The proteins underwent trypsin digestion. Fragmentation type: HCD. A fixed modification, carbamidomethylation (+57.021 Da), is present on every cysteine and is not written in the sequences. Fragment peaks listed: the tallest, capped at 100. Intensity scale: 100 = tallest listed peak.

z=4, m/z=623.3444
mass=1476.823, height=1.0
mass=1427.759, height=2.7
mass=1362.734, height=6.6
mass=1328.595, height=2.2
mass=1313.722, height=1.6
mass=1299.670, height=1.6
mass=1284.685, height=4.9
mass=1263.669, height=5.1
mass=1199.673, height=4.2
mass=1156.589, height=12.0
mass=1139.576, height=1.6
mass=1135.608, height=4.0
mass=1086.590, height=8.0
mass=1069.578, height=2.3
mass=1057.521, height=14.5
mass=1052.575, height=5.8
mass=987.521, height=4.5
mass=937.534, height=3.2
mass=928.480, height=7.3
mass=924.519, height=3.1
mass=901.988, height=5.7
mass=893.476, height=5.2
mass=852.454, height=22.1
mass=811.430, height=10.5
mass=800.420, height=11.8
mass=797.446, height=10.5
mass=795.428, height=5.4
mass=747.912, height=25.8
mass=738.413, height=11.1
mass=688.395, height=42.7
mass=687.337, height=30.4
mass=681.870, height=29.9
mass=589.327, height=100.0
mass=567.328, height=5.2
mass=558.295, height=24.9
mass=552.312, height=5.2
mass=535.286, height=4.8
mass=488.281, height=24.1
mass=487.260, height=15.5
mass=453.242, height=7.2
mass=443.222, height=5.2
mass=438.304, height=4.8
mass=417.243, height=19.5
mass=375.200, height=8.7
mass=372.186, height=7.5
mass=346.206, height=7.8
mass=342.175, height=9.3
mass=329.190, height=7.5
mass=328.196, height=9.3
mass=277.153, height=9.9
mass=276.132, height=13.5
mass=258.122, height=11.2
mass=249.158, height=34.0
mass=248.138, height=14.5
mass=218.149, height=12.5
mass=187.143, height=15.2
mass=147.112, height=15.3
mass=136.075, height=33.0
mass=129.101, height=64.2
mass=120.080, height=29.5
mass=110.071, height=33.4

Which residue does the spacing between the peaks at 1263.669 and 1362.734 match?
Between the peaks lies a gap of 99.065, matching valine (V), for which the residue mass is 99.068.

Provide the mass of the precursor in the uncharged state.
M = (m/z − 1.00728) × 4 = 2489.348 Da.

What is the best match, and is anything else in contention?
YIKDKYPNLQVIGGNVVTAAQAK, 99%

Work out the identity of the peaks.
129.101: y1-H2O+; 136.075: imm(Y); 147.112: y1+; 218.149: y2+; 249.158: a2+; 277.153: b2+; 328.196: y3-H2O+; 342.175: IGGN internal; 346.206: y3+; 372.186: TAAQ internal; 417.243: y4+; 453.242: PNLQ internal; 488.281: y5+; 535.286: KDKY internal; 552.312: PNLQV internal; 589.327: y6+; 681.870: b11++; 688.395: y7+; 738.413: b12++; 795.428: b14++; 811.430: b6+; 852.454: b15++; 893.476: b16-NH3++; 901.988: b16++; 1135.608: b9+; 1263.669: b10+; 1362.734: b11+

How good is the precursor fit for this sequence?
The calculated m/z comes out at 623.3483, for an error of -6.3 ppm.

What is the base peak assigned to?
The identity of the m/z 589.327 peak is y6+: the last 6 residues (TAAQAK), charge 1+.

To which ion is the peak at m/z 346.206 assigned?
The signal at m/z 346.206 corresponds to y3+, namely the last 3 residues (QAK), charge 1+.

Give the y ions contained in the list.
y1, y2, y3, y4, y5, y6 and y7.